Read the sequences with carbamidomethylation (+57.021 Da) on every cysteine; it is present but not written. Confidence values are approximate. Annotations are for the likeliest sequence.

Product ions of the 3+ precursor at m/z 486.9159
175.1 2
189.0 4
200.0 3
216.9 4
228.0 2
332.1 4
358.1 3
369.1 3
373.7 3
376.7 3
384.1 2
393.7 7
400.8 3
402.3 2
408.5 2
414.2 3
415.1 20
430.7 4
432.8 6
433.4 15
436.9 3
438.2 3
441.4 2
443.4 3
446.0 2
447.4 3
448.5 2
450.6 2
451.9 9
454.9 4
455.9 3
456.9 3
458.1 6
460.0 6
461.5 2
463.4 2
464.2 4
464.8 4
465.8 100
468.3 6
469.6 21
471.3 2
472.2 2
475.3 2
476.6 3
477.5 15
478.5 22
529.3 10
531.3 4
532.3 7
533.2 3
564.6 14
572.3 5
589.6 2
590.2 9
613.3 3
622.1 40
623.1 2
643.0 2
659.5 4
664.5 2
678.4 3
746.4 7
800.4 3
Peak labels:
m/z 175.1: y1
m/z 216.9: b2
m/z 332.1: b3
m/z 415.1: y11+++
m/z 531.3: b5
m/z 532.3: y4
m/z 533.2: y4 iso1
m/z 564.6: y10++
m/z 622.1: y11++
m/z 659.5: b6
m/z 800.4: y7
Suggested sequence: SEDAKKGPNPLM(ox)R
ID confidence: probable
Modifications: oxidation on M12 | Molecular formula: C60H103N19O21S | Mass error: -2.6 ppm | Cleavages seen: 6 of 12 | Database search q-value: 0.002 | Protein match: Inducible 6-phosphofructo-2-kinase (Pfkfb3, Q9ESY2) | Location: 446-458 | Taxon: Mus musculus | Neutral mass: 1457.726 Da | Order not shown by the fragments: S1-E2, A4-K5, G7-N9, P10-M12

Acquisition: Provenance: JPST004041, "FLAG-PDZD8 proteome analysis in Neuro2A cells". Organism of origin: Mus musculus. The study identifies proteins that associate with PDZD8 in mouse Neuro2A cells. FLAG-PDZD8 complexes were purified from cells stably expressing FLAG-PDZD8 or an empty control vector and analysed by shotgun proteomics; peptides found in the control were subtracted from those in the FLAG-PDZD8 pull-down. Sample details: strain: Neuro2A; material: cells; extract: anti-FLAG immunoprecipitate, SDS-PAGE. The protein sample was treated with trypsin for digestion. The data come from LTQ Orbitrap. Low-resolution MS/MS; allow 0.5 m/z on fragment masses.